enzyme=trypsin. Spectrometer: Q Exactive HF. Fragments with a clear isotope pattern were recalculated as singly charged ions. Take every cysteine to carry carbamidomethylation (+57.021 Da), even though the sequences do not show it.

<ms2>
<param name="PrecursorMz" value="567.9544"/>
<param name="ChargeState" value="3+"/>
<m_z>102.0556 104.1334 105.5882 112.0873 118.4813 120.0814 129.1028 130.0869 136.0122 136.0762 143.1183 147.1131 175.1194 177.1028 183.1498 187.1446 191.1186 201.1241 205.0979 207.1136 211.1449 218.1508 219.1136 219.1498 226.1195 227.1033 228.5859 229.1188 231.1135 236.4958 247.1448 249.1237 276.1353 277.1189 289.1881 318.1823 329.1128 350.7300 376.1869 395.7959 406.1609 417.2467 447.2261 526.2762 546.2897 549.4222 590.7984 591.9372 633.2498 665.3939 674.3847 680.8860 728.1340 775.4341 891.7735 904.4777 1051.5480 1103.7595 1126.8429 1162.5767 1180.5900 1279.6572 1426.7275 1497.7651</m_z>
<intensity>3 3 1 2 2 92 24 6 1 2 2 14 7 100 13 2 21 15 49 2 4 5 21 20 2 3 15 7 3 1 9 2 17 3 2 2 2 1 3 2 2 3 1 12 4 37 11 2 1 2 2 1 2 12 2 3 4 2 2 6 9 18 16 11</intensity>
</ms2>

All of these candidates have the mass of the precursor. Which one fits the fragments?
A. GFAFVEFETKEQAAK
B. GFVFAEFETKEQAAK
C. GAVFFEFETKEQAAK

Final answer: A, GFAFVEFETKEQAAK.

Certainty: secure, 99%
Fragment annotation:
  147.1131 y1
  218.1508 y2
  289.1881 y3
  417.2467 y4
  546.2897 y5
  674.3847 y6
  775.4341 y7
  904.4777 y8
  1051.5480 y9
  526.2762 y9²⁺
  1180.5900 y10
  590.7984 y10²⁺
  1279.6572 y11
  1426.7275 y12
  1497.7651 y13
  205.0979 b2
  276.1353 b3
  129.1028 y1-H2O
  130.0869 y1-NH3
  201.1241 y2-NH3
  1162.5767 y10-H2O
  177.1028 a2
  191.1186 int(FA-CO)
  219.1136 int(FA)
  219.1498 int(FV-CO)
  229.1188 int(VE)
  247.1448 int(FV)
  249.1237 int(EF-CO)
  277.1189 int(EF)
  318.1823 int(AFV)
  376.1869 int(FVE)
  406.1609 int(EFE)
  447.2261 int(AFVE)
  102.0556 imm(E)
  120.0814 imm(F)